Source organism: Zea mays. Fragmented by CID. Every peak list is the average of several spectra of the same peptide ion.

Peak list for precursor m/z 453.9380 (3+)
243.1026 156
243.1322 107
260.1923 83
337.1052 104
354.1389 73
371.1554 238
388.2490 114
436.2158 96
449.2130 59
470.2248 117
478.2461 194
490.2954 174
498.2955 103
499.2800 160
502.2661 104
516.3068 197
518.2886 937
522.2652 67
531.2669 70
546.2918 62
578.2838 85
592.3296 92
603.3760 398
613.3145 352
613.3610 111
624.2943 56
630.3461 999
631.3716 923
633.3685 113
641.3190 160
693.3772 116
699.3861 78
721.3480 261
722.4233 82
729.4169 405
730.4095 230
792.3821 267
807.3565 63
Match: KIEFIVNQQIK [very high]
Modifications: none
Molecular formula: C63H106N16O17
Theoretical neutral mass: 1358.7922 Da
Bonds covered: 6 of 10
Fragment assignments:
m/z 243.10: internal-NQ
m/z 243.13: internal-IE
m/z 260.19: y2+
m/z 371.16: internal-NQQ
m/z 388.25: y3+
m/z 470.22: internal-VNQQ
m/z 490.30: a4+
m/z 498.30: y4-H2O+
m/z 499.28: y4-NH3+
m/z 516.31: y4+
m/z 518.29: b4+
m/z 603.38: a5+
m/z 613.31: y5-NH3+
m/z 613.36: b5-H2O+
m/z 630.35: y5+
m/z 631.37: b5+
m/z 729.42: y6+
m/z 730.41: y6+ iso1